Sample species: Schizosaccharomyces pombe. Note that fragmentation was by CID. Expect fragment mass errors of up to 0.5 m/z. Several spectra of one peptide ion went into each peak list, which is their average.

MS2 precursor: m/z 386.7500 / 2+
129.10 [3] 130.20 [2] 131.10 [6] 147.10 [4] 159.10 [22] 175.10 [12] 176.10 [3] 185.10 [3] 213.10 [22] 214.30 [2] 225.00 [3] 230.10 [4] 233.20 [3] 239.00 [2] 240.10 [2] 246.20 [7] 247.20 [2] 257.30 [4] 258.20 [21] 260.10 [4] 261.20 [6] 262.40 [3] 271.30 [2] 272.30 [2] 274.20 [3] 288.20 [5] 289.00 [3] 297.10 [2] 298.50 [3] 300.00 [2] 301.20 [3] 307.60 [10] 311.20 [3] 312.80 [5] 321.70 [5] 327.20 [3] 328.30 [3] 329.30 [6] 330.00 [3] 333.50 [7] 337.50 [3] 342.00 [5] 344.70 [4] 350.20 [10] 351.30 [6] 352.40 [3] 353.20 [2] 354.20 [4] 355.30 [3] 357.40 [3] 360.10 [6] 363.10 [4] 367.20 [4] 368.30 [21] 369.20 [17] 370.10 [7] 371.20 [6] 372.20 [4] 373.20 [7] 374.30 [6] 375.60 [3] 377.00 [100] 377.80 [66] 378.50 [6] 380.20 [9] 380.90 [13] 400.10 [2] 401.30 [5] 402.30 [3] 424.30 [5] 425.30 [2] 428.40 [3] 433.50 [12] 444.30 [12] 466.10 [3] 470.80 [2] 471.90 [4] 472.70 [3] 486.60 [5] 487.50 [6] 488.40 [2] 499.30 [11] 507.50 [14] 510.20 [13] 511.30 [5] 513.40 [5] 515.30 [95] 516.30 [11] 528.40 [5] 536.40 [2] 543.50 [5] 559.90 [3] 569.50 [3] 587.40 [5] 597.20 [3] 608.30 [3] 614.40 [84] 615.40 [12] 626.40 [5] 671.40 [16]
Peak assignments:
y1	147.10
y2	260.10
y3	373.20
y4	444.30
y5	515.30
y6	614.40
y6++	307.60
y7	671.40
b2	159.10
b5	400.10
b7	626.40
b3-H2O	240.10
b4-H2O	311.20
a2	131.10
a3	230.10
b3 or y5++	258.20
y5 isotope	516.30
y6 isotope	615.40
Peptide call: TGVAAIIK [99%]
Modifications: none | Molecular formula: C35H65N9O10 | Matched intensity: 36% | Bond coverage: 7 of 7 | Protein match: Protein HGH1 homolog (hgh1, Q10498) | Stretches of unproven order: none